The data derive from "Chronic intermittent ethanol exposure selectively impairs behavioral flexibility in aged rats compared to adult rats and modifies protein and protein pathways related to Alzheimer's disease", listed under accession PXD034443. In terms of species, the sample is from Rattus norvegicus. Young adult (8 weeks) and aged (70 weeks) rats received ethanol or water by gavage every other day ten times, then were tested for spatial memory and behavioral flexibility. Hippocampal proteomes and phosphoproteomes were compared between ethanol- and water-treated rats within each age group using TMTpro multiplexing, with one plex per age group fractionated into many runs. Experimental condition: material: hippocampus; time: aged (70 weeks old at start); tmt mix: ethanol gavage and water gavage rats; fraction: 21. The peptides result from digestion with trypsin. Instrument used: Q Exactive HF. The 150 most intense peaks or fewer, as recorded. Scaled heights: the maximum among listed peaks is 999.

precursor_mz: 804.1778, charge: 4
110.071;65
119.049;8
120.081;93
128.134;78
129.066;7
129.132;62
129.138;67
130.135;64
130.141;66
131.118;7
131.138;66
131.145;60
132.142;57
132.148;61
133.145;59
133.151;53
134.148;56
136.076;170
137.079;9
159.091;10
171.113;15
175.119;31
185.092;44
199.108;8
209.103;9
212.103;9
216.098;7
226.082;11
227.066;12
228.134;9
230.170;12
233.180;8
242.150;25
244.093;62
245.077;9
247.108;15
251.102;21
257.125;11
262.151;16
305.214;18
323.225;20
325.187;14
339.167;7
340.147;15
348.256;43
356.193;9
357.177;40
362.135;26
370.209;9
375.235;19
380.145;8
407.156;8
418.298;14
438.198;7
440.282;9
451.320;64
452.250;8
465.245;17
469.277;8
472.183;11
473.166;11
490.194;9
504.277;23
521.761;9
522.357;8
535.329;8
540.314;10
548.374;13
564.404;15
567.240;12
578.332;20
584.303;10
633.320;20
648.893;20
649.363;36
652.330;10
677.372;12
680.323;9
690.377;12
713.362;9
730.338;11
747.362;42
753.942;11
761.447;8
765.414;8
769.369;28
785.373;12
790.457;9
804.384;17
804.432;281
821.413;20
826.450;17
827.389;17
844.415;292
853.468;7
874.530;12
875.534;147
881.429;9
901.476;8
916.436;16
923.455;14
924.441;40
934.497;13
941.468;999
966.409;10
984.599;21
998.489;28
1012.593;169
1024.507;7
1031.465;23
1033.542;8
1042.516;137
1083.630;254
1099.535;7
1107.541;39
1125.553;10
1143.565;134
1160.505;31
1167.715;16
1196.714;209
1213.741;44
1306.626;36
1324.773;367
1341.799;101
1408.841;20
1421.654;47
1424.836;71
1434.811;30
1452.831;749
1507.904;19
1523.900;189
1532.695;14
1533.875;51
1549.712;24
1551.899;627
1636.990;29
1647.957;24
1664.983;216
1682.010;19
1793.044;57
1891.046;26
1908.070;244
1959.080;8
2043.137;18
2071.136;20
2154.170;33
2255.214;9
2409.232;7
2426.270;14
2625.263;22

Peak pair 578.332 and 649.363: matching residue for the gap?
Spacing 71.031 -> alanine (A), residue mass 71.037.

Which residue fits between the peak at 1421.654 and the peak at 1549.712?
The interval measures 128.058 and matches glutamine (Q), residue mass 128.059.

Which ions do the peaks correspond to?
y8 at 941.47 | b10 at 1452.83 | b11 at 1551.90 | b9 at 1324.77 | y7 at 844.42 | b7 at 1083.63 | b14 at 1908.07 | b12 at 1664.98 | b8 at 1196.71 | a11 at 1523.90 | Y immonium at 136.08 | b6 at 1012.59 | b5 at 875.53 | y9 at 1042.52 | y10 at 1143.57 | tag reporter at 128.13 | a10 at 1424.84 | tag reporter at 129.14 | tag reporter at 130.14 | tag reporter at 131.14 | H immonium at 110.07 | tag reporter at 130.14 | internal QD at 244.09 | tag reporter at 129.13 | tag reporter at 132.15 | tag reporter at 131.15 | tag reporter at 133.15 | tag reporter at 132.14 | b13 at 1793.04 | tag reporter at 134.15 | tag reporter at 133.15 | b11-H2O at 1533.88 | y12 at 1421.65 | y6 at 747.36 | y8-NH3 at 924.44 | internal IQD at 357.18 | b3 at 649.36 | y11 at 1306.63 | b16-H2O at 2154.17 | y1 at 175.12 | b10-H2O at 1434.81 | a12 at 1636.99 | b14-NH3 at 1891.05 | internal DYT-H2O at 362.14 | internal LQ at 242.15 | y13 at 1549.71 | b12-NH3 at 1647.96 | y4 at 504.28 | a6 at 984.60 | b2 at 578.33 | y5 at 633.32 | b15 at 2071.14 | y3 at 375.24 | tag ion at 305.21 | a15 at 2043.14 | b1 at 465.25 | y7-NH3 at 827.39 | y2 at 262.15 | internal TP-CO at 171.11 | y8-H2O at 923.46 | y13-NH3 at 1532.70 | internal PPNEE at 567.24 | internal QQ at 257.13 | y6-NH3 at 730.34 | y10-H2O at 1125.55 | b17-H2O at 2255.21 | internal QQV at 356.19 | y15 2+ at 881.43 | y9 2+ at 521.76 | internal PPNEEL at 680.32 | internal PN at 212.10 | internal HA at 209.10 | Y immonium 13C at 137.08 | internal QV at 228.13 | internal LQQ at 370.21 | internal QDY at 407.16 | internal DYT at 380.15 | internal LQQV at 469.28 | internal TP at 199.11 | internal PPNE at 438.20 | y9-H2O at 1024.51 | internal QD-CO at 216.10

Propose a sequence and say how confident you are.
(tmtpro)-C(cam)IALLHALQQVIQDYTTPPNEELSR, probability 99%

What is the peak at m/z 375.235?
At m/z 375.235: y3, corresponding to the last 3 residues (LSR), charge 1+.

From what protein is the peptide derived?
Translation initiation factor eIF2B subunit delta (Eif2b4, Q63186), residues 227 to 251.

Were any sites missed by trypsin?
Zero missed sites.